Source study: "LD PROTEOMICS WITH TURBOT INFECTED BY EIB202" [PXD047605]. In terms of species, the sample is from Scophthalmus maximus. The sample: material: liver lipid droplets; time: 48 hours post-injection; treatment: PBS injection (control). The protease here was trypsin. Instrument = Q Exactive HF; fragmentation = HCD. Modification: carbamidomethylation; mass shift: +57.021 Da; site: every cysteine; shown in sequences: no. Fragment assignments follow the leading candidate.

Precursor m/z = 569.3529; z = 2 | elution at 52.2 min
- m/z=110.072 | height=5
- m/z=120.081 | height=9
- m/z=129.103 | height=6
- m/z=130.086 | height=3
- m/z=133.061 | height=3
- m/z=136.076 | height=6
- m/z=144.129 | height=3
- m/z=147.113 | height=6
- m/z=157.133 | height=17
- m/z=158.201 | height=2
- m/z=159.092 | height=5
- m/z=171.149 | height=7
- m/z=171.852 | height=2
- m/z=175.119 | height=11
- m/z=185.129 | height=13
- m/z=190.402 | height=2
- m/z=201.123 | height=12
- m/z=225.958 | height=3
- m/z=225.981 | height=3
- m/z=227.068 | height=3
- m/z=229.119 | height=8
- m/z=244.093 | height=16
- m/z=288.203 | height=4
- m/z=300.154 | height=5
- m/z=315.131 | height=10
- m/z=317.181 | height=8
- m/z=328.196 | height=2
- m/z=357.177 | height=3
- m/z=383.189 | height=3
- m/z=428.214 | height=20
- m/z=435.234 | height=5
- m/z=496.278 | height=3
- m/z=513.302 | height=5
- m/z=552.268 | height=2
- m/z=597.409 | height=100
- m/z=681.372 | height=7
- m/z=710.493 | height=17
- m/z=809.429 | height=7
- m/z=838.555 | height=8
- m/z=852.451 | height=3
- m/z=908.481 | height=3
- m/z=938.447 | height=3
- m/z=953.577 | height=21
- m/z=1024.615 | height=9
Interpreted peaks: y5 (597.409), y8 (953.577), b4 (428.214), y6 (710.493), a2 (157.133), int DQ (244.093), b2 (185.129), y1 (175.119), int ADQ (315.131), y9 (1024.615), y7 (838.555), b3 (300.154), y2 (288.203), int DQI (357.177)
Candidate sequences:
  LADQIPLVIR 99%
Elemental formula: C52H92N14O14
Monoisotopic mass: 1136.6917 Da
Error: -0.4 ppm
Explained intensity: 65%
Cleavages seen: 7 of 9
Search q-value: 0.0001
Neutral mass: 1136.691 Da
Residues the ladder does not order: P6-V8